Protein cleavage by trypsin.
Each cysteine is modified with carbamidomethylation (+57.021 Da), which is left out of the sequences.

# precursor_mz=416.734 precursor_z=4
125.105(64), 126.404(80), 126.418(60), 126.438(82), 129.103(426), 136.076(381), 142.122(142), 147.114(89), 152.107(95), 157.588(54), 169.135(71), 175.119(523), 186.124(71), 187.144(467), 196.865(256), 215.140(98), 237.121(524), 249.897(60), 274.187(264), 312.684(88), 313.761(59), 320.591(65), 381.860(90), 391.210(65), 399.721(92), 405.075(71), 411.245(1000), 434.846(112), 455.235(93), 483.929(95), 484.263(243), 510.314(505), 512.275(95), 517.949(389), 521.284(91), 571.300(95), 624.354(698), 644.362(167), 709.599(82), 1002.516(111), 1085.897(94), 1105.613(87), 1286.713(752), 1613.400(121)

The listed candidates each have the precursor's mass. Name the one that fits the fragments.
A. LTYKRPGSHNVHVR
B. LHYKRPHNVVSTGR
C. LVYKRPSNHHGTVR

(A)
Ion matches (b and y): 10 for A, 1 for B and 2 for C.

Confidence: secure
Ions assigned:
411.25: y3+
1286.71: y11+
624.35: y5+
175.12: y1+
510.31: y4+
187.14: a2+
136.08: immonium Y
274.19: y2+
1002.52: y9+
215.14: b2+
571.30: y10-NH3++
512.28: b9-NH3++
483.93: y12+++
312.68: y5++